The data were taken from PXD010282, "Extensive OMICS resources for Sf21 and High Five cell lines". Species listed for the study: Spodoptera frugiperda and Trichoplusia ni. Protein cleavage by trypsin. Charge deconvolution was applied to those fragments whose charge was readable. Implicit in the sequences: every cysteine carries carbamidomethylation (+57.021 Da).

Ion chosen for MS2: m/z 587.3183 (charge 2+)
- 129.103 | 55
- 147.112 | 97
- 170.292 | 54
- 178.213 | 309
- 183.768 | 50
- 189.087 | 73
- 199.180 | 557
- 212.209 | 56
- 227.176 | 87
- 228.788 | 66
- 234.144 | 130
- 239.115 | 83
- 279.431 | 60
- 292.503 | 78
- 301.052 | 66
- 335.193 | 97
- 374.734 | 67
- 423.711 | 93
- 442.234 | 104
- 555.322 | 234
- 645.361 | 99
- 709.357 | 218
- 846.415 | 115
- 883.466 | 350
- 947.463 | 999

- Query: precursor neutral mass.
  Using (m/z − 1.00728) × 2, the mass is 1172.622 Da.

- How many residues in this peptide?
  The peptide has 10 residues.

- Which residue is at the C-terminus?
  Lysine [K].

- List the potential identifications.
  - LITHNM(+15.99)LTSK | 0.99

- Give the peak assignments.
  129.103 is y1-H2O | 147.112 is y1 | 189.087 is internal TS | 199.180 is a2 | 227.176 is b2 | 234.144 is y2 | 239.115 is internal TH | 335.193 is y3 | 423.711 is y7^2 | 555.322 is precursor-CH4SO^2 | 645.361 is y6-CH4SO | 709.357 is y6 | 846.415 is y7 | 883.466 is y8-CH4SO | 947.463 is y8